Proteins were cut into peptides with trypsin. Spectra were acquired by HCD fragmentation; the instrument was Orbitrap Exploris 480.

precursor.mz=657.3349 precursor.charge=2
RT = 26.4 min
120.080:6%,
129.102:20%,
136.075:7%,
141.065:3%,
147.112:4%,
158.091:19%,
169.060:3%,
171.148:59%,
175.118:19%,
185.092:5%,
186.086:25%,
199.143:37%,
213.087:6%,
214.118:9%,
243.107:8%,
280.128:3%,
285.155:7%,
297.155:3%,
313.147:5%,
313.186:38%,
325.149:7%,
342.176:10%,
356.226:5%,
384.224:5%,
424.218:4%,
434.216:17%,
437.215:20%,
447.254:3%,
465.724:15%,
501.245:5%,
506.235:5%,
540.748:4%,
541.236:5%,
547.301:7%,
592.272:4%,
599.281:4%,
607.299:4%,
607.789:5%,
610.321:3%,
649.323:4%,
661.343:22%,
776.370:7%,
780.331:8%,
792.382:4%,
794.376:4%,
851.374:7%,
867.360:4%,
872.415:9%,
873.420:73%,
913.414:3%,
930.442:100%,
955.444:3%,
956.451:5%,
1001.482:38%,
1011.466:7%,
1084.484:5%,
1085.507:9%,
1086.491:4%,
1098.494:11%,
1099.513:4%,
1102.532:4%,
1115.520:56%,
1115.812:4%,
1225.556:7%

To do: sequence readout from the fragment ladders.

A precursor at m/z 657.3349 with charge 2+ means a neutral mass of 1312.655 Da.

y series read C-terminus first; origin at water plus a proton (19.018):
y1 175.118: +156.100 = R
y3 434.216: +259.098 = a gap that fits C(+57.02) + V, or M + Q (order open)
y4 547.301: +113.085 = L/I
y5 661.343: +114.042 = N
y6 776.370: +115.027 = D
y7 873.420: +97.050 = P
y8 930.442: +57.022 = G
y9 1001.482: +71.040 = A
y10 1115.520: +114.038 = N
How far from the last y ion to MH+? 198.14 = possibly V + V

Beginning at a proton (1.007), read the b ions from the N-terminus:
b2 199.143: +198.136 = possibly V + V
b3 313.186: +114.043 = N
b4 384.224: +71.038 = A

That gives [198.136]NAGPDNL[259.098]R; these steps do not settle the rest. L stands for leucine or isoleucine, which have the same mass.

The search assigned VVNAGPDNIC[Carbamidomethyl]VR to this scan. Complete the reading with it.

- VV: calculated 198.137, observed 198.136
- C[Carbamidomethyl]V: calculated 259.099, observed 259.098
The whole peptide comes to 1312.656 Da, against 1312.655 measured.

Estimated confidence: very strong
Assigned peaks:
158.091  y1-NH3
171.148  a2
175.118  y1
185.092  int(PD-CO)
186.086  int(NA)
199.143  b2
213.087  int(PD)
214.118  int(VN)
243.107  int(NAG)
285.155  int(VNA)
313.186  b3
342.176  int(VNAG)
356.226  a4
384.224  b4
424.218  b5-NH3
434.216  y3
437.215  y7 2+
465.724  y8 2+
501.245  y9 2+
547.301  y4
599.281  y11-NH3 2+
661.343  y5
776.370  y6
873.420  y7
913.414  y8-NH3
930.442  y8
1001.482  y9
1098.494  y10-NH3
1115.520  y10